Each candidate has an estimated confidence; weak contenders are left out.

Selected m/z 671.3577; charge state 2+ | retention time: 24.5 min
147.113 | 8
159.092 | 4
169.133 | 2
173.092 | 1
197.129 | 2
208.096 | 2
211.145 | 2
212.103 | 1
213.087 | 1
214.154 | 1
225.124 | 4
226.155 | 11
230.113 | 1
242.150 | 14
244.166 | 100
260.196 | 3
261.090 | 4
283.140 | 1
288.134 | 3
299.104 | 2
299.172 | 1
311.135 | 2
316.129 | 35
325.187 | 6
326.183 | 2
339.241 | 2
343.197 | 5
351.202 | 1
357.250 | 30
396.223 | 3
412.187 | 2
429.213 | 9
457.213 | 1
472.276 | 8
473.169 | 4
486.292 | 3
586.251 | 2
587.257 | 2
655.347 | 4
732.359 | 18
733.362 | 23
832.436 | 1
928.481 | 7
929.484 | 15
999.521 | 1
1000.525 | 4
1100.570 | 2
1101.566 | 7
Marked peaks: 147.113: y_1, 214.154: a_2, 225.124: b_2-NH3, 242.150: b_2, 260.196: y_2, 325.187: b_3-H2O, 343.197: b_3, 396.223: b_4-H2O, 457.213: int PVPM[Dioxidation], 472.276: y_4, 473.169: int PM[Dioxidation]PD, 586.251: int PM[Dioxidation]PDL, 732.359: y_6, 928.481: y_8, 999.521: y_9, 1100.570: y_10
Likeliest peptide: LQTAPVPM[Dioxidation]PDLK - 85%
Modified residues: dioxidation on M8
Formula: C59H100N14O19S
Monoisotopic mass: 1340.7010 Da
Precursor error: -0.1 ppm
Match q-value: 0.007
Protein: Microtubule-associated protein tau (MAPT, P10636)
Organism: Homo sapiens
Measured neutral mass: 1340.701 Da

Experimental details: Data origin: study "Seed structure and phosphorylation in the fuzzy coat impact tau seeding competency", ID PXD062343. The sample was prepared from Homo sapiens. Conditions of this sample: treatment: SAPK4 (MAPK13) kinase. The digest was prepared with trypsin. These are HCD spectra acquired on Orbitrap Exploris 480.